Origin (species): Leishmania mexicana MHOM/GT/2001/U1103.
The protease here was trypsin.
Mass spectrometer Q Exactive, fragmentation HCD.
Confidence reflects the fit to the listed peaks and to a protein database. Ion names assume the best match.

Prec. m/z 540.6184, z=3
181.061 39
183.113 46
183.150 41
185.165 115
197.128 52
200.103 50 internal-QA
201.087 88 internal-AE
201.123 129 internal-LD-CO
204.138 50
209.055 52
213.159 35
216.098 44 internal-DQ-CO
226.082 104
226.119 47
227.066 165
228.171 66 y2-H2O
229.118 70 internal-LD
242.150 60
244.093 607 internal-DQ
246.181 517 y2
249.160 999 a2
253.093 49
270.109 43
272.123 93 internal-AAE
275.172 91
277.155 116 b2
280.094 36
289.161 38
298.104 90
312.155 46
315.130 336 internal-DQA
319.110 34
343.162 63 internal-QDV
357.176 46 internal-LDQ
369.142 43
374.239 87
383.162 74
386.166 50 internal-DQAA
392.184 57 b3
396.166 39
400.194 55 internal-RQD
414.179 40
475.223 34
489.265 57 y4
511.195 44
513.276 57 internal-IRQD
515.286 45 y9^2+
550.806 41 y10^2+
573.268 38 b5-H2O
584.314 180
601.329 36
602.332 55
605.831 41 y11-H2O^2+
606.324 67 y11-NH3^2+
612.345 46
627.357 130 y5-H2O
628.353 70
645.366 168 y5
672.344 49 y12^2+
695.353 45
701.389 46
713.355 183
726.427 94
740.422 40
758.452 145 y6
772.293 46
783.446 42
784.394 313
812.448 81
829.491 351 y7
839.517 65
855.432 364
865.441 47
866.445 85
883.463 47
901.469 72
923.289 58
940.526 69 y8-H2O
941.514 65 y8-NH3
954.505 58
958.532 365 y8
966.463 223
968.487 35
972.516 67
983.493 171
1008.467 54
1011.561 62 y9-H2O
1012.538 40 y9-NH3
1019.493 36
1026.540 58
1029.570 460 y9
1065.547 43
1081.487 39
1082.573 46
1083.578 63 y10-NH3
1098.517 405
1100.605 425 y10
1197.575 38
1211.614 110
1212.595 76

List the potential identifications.
YLDQAAEAIRQDVK
ID confidence: 0.99

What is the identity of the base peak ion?
The signal at m/z 249.160 corresponds to a2, namely the first 2 residues (YL), charge 1+, minus CO.

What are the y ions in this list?
y2, y4, y5, y6, y7, y8, y9, y10 and y12.